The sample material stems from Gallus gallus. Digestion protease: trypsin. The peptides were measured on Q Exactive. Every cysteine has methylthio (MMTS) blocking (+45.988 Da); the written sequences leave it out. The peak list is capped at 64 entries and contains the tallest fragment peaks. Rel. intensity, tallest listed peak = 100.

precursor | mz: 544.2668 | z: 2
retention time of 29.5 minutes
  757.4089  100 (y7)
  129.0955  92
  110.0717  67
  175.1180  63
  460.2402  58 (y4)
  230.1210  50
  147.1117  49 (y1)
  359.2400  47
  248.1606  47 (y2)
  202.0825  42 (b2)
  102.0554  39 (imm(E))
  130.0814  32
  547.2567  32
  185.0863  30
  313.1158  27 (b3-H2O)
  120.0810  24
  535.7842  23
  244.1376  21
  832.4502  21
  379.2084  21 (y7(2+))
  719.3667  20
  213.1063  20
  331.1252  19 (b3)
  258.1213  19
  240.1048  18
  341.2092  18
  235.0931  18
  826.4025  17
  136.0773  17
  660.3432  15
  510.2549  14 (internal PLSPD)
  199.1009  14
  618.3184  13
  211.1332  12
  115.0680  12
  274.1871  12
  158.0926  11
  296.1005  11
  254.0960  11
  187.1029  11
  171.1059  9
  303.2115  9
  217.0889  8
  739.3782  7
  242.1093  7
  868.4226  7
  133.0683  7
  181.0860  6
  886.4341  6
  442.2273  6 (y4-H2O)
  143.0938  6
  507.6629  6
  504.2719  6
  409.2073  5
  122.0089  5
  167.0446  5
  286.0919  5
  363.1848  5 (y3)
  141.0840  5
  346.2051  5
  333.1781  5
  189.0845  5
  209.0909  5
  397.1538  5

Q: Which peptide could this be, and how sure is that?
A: NSEPLSPDTK - very high, 99%

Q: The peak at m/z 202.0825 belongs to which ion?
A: It is b2 at m/z 202.0825: the first 2 residues (NS), charge 1+.

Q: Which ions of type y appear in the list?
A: y1, y2, y3, y4 and y7.

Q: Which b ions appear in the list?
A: b2 and b3.

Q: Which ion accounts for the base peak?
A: The ion observed at m/z 757.4089 is y7. It represents the last 7 residues (PLSPDTK), charge 1+.